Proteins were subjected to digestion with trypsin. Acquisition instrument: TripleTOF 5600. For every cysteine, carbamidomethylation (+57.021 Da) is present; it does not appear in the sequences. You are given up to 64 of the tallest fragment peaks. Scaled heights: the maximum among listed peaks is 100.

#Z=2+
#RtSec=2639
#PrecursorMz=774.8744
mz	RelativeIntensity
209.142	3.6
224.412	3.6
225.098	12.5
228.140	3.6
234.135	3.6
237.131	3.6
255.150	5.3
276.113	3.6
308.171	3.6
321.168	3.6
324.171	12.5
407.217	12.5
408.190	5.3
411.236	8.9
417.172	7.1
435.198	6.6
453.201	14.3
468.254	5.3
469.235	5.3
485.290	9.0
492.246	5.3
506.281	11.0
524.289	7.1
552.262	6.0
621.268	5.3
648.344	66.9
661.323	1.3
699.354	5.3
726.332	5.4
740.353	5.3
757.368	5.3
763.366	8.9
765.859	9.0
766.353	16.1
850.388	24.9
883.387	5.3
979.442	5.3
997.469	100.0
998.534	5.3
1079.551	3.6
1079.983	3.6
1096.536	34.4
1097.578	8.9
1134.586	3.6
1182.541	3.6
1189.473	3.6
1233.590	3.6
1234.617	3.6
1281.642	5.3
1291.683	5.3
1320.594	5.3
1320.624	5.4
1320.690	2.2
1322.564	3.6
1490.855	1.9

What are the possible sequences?
EVSHVFSDYGPGVR (99%)

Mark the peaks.
| m/z | ion |
|---|---|
| 485.290 | y5 |
| 648.344 | y6 |
| 763.366 | y7 |
| 850.388 | y8 |
| 997.469 | y9 |
| 1096.536 | y10 |
| 1233.590 | y11 |
| 1320.624 | y12 |
| 453.201 | b4 |
| 699.354 | b6 |
| 411.236 | y4-NH3 |
| 468.254 | y5-NH3 |
| 979.442 | y9-H2O |
| 435.198 | b4-H2O |
| 883.387 | b8-H2O |
| 765.859 | parent-H2O++ |
| 766.353 | parent-NH3++ |
| 225.098 | internal SH |

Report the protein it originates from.
P1, F-box associated domain containing (nccrp1, A0A060VU61), residues 185 to 198.

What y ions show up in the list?
y5, y6, y7, y8, y9, y10, y11 and y12.